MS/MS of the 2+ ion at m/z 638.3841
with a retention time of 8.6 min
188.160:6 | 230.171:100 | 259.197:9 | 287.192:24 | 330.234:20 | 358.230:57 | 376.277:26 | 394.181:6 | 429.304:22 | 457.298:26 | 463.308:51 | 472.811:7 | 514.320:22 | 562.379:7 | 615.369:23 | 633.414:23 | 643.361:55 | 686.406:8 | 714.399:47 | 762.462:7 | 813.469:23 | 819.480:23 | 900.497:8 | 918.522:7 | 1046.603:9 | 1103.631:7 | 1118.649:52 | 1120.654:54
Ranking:
1. (tmt)-GAVGEAVSK(tmt), probability 99%
Explained intensity: 80%
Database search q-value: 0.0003
Source protein: Hemoglobin subunit alpha (hbaa1, Q803Z5)
Protein positions: 66-74
Measured neutral mass: 1274.754 Da
Termini: one end was not made by the enzyme
Assignments:
| m/z | ion |
|---|---|
| 230.171 | tag ion |
| 259.197 | a1 |
| 287.192 | b1 |
| 330.234 | a2 |
| 358.230 | b2 |
| 376.277 | y1 |
| 429.304 | a3 |
| 457.298 | b3 |
| 463.308 | y2 |
| 514.320 | b4 |
| 562.379 | y3 |
| 615.369 | a5 |
| 633.414 | y4 |
| 643.361 | b5 |
| 686.406 | a6 |
| 714.399 | b6 |
| 762.462 | y5 |
| 813.469 | b7 |
| 819.480 | y6 |
| 900.497 | b8 |

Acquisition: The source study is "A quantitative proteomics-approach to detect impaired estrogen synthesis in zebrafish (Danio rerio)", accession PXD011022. Organism(s): Danio rerio. Sample details: material: liver; time: 21 days exposure. Cleaved with trypsin. The peptides were measured on Q Exactive.